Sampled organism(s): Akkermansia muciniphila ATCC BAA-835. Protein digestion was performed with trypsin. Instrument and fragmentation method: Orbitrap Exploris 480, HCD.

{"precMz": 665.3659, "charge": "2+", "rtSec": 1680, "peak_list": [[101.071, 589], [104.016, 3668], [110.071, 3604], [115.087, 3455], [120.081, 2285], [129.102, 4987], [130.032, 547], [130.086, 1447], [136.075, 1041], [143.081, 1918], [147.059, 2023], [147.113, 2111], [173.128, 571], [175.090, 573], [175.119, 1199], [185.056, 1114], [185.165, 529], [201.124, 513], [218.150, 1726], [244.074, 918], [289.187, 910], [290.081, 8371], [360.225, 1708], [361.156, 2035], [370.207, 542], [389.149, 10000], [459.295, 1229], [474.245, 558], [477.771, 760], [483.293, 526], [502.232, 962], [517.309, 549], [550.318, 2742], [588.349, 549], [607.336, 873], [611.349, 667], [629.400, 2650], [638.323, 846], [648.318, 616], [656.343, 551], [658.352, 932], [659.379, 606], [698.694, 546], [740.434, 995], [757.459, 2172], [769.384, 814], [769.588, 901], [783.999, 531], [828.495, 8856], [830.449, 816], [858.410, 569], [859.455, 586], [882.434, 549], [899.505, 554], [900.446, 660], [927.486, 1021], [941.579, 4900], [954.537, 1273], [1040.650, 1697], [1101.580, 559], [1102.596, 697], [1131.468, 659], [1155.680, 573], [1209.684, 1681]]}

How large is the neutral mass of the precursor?
Taking the proton mass 1.00728 off the m/z and then multiplying by 2 gives 1328.717 Da.

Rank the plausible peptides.
* C[Propionamide]DVIAQGIVAAAK	probable

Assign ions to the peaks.
| m/z | ion |
|---|---|
| 101.07 | imm Q |
| 115.09 | internal AA-28 |
| 129.10 | y1-18 |
| 130.09 | y1-17 |
| 143.08 | internal AA |
| 147.06 | a1 |
| 147.11 | y1 |
| 201.12 | y2-17 |
| 218.15 | y2 |
| 289.19 | y3 |
| 290.08 | b2 |
| 360.23 | y4 |
| 361.16 | a3 |
| 370.21 | internal IAQG |
| 389.15 | b3 |
| 459.30 | y5 |
| 502.23 | b4 |
| 629.40 | y7 |
| 740.43 | y8-17 |
| 757.46 | y8 |
| 828.50 | y9 |
| 941.58 | y10 |
| 1040.65 | y11 |
| 1155.68 | y12 |

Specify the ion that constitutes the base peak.
Assignment for m/z 389.149: b3, i.e. the first 3 residues (CDV), charge 1+.